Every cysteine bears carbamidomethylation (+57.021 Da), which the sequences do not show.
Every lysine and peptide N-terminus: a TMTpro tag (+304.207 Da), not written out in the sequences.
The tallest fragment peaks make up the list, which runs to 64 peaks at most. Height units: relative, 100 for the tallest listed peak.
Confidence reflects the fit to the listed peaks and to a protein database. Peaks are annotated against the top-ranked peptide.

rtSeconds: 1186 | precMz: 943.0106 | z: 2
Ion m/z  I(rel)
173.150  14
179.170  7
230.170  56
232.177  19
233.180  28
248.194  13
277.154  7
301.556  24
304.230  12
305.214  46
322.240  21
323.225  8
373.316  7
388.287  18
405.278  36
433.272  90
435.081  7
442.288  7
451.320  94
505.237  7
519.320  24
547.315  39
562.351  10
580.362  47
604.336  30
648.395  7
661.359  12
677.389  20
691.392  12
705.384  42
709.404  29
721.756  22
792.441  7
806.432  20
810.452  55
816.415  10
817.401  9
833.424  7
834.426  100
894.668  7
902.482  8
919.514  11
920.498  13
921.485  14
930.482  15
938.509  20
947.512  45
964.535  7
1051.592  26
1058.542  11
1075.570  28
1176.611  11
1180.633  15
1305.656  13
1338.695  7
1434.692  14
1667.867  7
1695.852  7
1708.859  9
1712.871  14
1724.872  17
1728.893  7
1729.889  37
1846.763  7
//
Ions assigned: cleaved tag = 305.214, a1 = 405.278, b1 = 433.272, y1 = 451.320, a2 = 519.320, b2 = 547.315, y2-H2O = 562.351, y2 = 580.362, b3 = 604.336, a4 = 677.389, y3-H2O = 691.392, b4 = 705.384, y3 = 709.404, y4-H2O = 792.441, a5 = 806.432, y4 = 810.452, b5-H2O = 816.415, b5-NH3 = 817.401, b5 = 834.426, a6 = 919.514, y5-H2O = 920.498, y5-NH3 = 921.485, b6-NH3 = 930.482, y5 = 938.509, b6 = 947.512, y6 = 1051.592, b7-NH3 = 1058.542, b7 = 1075.570, b8 = 1176.611, y7 = 1180.633, b9 = 1305.656, y9 = 1338.695, b10 = 1434.692
Ranked matches: {"QNGTELQTEEK": "99%"}
Mass error: -1.0 ppm
Intensity explained: 69%
Bonds covered: 10 of 10
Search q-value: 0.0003
Residues the ladder does not order: none

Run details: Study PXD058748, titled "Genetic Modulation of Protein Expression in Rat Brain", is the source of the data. The origin of the sample is Rattus norvegicus. Recorded for this sample: material: whole brain. Enzyme used for proteolysis: trypsin. Fragment spectra were generated by HCD and measured on Orbitrap Fusion.